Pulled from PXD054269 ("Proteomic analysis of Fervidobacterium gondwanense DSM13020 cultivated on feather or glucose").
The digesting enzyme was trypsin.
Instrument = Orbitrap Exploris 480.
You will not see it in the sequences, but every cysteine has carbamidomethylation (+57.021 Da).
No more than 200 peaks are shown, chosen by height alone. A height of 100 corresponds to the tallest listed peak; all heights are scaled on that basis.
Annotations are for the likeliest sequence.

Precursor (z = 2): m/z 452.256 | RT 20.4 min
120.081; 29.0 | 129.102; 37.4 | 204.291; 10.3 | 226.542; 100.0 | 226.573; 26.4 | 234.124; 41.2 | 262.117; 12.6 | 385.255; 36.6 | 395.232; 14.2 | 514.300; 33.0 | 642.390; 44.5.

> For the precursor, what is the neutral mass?
902.497 Da [(m/z − 1.00728) × 2].

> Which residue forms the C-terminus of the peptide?
Residue: arginine (R).

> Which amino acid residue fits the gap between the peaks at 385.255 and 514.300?
Peak-to-peak difference 129.045; matches glutamate (E), residue mass 129.043.

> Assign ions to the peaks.
imm(F) 120.081; a(2) 234.124; b(2) 262.117; y(3) 385.255; y(6)^2 395.232; y(4) 514.300; y(5) 642.390

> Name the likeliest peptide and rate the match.
NFKEPLR [99%]